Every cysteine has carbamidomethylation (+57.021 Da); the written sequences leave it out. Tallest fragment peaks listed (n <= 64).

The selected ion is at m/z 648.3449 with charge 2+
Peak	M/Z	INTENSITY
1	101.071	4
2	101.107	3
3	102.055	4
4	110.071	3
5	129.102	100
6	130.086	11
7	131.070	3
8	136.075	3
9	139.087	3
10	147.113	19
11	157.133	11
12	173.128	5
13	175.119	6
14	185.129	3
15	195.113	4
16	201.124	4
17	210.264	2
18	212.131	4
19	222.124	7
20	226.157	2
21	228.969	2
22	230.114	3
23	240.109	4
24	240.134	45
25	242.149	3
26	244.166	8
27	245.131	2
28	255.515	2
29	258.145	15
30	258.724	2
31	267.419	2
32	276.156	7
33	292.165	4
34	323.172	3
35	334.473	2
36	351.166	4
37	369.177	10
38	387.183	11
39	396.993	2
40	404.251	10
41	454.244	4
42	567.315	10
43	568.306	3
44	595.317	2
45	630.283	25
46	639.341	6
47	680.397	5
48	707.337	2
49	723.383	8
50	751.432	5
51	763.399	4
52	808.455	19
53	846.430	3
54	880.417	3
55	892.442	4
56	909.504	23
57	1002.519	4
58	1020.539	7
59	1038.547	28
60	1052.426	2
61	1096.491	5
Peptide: EKETGALYKEK
Conf.: very strong, 99%
Other contenders: n/a
Modified residues: none
Formula: C57H94N14O20
Calculated mass: 1294.6769 Da
Bonds covered: 9 of 10
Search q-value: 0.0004
Species: Homo sapiens
Neutral mass: 1294.675 Da
Stretches of unproven order: E1-K2
Marked peaks:
101.11: K immonium
102.06: a(1)
129.10: y(1)-H2O
130.09: y(1)-NH3
136.08: Y immonium
147.11: y(1)
157.13: internal AL-CO
185.13: internal AL
230.11: internal TGA
240.13: b(2)-H2O
242.15: internal GAL
258.15: b(2)
276.16: y(2)
292.17: internal YK
369.18: b(3)-H2O
387.18: b(3)
404.25: y(3)
567.32: y(4)
639.34: prec-H2O++
680.40: y(5)
751.43: y(6)
808.46: y(7)
892.44: b(8)
909.50: y(8)
1002.52: b(9)-H2O
1020.54: b(9)
1038.55: y(9)

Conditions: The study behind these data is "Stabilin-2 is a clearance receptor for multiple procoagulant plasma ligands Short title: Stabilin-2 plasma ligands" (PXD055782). organism=Homo sapiens. Experimental condition: material: cultured cells incubated with human plasma; treatment: human plasma and biotin (TurboID proximity labeling); extract: streptavidin pull-down of biotinylated proteins. Proteolytic enzyme: trypsin. The fragmentation method was HCD, and the measurements were made on Q Exactive.